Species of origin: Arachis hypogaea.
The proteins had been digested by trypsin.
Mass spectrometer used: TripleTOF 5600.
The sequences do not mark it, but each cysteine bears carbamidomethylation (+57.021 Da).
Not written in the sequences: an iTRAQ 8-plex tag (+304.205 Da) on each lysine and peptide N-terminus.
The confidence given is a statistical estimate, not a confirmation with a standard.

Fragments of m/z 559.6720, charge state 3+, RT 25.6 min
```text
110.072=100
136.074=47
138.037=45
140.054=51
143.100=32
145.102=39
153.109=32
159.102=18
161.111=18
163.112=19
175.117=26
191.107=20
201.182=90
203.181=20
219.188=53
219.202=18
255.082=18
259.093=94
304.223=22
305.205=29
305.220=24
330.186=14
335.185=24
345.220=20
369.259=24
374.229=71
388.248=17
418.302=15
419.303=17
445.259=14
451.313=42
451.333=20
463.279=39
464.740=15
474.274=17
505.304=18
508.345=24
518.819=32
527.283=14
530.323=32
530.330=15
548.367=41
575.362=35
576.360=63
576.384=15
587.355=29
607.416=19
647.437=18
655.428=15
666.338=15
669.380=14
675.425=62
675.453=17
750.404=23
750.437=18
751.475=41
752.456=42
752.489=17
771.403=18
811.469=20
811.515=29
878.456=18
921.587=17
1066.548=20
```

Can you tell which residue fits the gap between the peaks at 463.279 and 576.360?
The gap amounts to 113.081; the matching residue is leucine or isoleucine (L/I) at residue mass 113.084.

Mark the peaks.
110.07 immonium H, 305.21 intact tag, 445.26 b2-H2O, 451.31 y1, 463.28 b2, 508.35 y2, 548.37 a3, 576.36 b3, 647.44 a4, 675.43 b4, 752.46 y4

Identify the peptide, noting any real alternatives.
TGIVHLPFGK (confidence 0.99)

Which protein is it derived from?
Large ribosomal subunit protein uL1c (Ahy_B03g067465, A0A445A701), residues 288 to 297.

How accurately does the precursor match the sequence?
-17.5 ppm, based on a calculated m/z of 559.6818.

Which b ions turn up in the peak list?
b2, b3 and b4.

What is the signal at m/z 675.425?
The peak at m/z 675.425 is b4: the first 4 residues (TGIV), charge 1+.